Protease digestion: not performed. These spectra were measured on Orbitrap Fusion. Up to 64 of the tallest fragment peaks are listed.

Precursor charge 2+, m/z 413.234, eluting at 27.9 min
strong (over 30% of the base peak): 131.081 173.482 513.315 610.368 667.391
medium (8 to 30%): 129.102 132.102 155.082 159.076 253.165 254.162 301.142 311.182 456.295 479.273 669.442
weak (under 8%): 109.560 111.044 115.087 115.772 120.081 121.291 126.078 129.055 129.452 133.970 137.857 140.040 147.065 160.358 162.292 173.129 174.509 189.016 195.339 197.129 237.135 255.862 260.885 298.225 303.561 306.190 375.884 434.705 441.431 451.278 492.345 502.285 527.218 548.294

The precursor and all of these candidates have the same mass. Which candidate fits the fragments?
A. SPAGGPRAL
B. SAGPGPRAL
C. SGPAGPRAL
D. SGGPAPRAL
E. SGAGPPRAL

It's B: SAGPGPRAL. How many b and y ions does each candidate match? 3 for A, 6 for B, 3 for C, 2 for D and 3 for E.

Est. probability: 99%
Fragment annotation: 131.081 is a2, 132.102 is y1, 155.082 is internal GP, 159.076 is b2, 254.162 is internal PR, 311.182 is internal GPR, 456.295 is y4, 479.273 is internal PGPRA, 513.315 is y5, 610.368 is y6, 667.391 is y7